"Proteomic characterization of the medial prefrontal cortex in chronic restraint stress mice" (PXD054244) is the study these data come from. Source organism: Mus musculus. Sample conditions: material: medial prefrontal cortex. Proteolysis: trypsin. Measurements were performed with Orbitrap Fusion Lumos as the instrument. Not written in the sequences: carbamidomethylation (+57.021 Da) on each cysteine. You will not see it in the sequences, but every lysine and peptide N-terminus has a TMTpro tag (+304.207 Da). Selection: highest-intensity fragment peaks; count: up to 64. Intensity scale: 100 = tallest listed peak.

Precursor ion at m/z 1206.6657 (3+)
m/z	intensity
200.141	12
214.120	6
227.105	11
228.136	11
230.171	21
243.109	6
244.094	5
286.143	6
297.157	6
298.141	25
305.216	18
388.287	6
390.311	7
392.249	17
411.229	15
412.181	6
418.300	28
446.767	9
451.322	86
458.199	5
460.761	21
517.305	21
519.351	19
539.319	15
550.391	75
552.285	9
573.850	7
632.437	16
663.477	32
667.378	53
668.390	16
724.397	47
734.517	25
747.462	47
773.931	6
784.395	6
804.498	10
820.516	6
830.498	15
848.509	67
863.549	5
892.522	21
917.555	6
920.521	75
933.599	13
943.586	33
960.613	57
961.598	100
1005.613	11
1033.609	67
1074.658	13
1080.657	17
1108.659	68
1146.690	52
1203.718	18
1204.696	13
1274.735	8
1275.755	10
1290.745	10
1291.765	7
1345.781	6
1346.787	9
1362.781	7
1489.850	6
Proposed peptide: SFQGPVLIGSAQGGVNIEDVAAENPEAIVK
Reliability: very strong
Chemical formula: C148[13C]14H263N37[15N]4O51
Calculated monoisotopic mass: 3616.9598 Da
Error: +4.3 ppm
Matched intensity: 59%
Cleavages seen: 19 of 29
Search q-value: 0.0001
Order taken from the database: P5-V6, A11-Q12, G13-V20, A22-E23
Ion assignments:
ion	m/z
int(NI-CO)	200.141
int(VN)	214.120
int(PE)	227.105
int(NI)	228.136
int(QGG)	243.109
int(EN)	244.094
int(DVA)	286.143
int(PEA)	298.141
tag ion	305.216
b1	392.249
int(PEAI)	411.229
y1	451.322
b2	539.319
y2	550.391
y3	663.477
b3	667.378
b4	724.397
y4	734.517
y5	863.549
a6	892.522
b6	920.521
y6-NH3	943.586
y6	960.613
a7	1005.613
b7	1033.609
y7	1074.658
b8	1146.690
b9	1203.718
y9	1274.735
b10	1290.745
y10	1345.781
y10 13C	1346.787
b12	1489.850